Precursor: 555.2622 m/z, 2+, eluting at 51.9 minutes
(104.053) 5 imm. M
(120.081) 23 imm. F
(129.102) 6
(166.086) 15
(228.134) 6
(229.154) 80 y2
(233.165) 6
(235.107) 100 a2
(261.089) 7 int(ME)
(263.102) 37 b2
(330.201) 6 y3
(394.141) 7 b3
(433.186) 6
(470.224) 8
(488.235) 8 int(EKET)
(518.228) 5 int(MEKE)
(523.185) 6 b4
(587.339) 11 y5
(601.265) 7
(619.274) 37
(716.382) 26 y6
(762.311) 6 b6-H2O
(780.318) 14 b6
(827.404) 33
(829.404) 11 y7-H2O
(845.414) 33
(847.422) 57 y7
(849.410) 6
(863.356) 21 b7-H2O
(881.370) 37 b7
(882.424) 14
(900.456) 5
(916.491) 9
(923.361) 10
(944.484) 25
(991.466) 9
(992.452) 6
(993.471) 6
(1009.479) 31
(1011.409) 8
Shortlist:
1. DFMEKETPL	0.99
Modified residues: none; Molecular formula: C49H76N10O17S; Theoretical neutral mass: 1108.5111 Da; Error: -1.1 ppm; Matched intensity: 62%; Bond coverage: 5 of 8; Taxon: Homo sapiens; Measured neutral mass: 1108.510 Da

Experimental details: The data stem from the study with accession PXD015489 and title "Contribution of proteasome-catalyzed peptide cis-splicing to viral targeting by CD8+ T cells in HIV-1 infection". In terms of species, the sample is from Homo sapiens. Cells lysed, HLA-I complexes immunoprecipitated with W6/32, peptides acid-eluted, RP-HPLC fractionated (odd/even pools without beta2-microglobulin), label-free LC-MS/MS on Orbitrap Fusion Lumos with de novo sequencing. Conditions of this sample: strain: C8166; material: T cell line cells; treatment: HIV-1 IIIB infection; extract: HLA class I-bound peptides (W6/32 immunoprecipitation). The samples were not digested with a protease. Data were collected on Orbitrap Fusion Lumos.